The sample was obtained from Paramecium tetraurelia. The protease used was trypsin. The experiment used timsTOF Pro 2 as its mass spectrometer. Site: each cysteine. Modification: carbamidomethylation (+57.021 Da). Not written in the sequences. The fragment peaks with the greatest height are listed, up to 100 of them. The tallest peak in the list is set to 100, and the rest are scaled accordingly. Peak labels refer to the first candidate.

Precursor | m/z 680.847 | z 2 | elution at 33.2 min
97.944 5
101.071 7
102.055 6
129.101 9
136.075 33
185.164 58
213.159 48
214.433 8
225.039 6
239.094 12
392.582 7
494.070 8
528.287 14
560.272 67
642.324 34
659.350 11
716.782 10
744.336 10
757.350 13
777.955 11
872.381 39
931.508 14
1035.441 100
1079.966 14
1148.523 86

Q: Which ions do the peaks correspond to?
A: {"528.287": "y4", "642.324": "y5 +N", "757.350": "y6 +D", "872.381": "y7 +D", "1035.441": "y8 +Y", "1148.523": "y9 +I", "213.159": "b2 +VI", "185.164": "a2", "101.071": "Imm-Q", "136.075": "Imm-Y"}

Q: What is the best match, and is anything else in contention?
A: VIIYDDNPQQR
Confidence: 0.99

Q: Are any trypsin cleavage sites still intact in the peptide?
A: None were missed.

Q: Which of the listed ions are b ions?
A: b2.

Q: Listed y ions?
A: y4, y5, y6, y7, y8 and y9.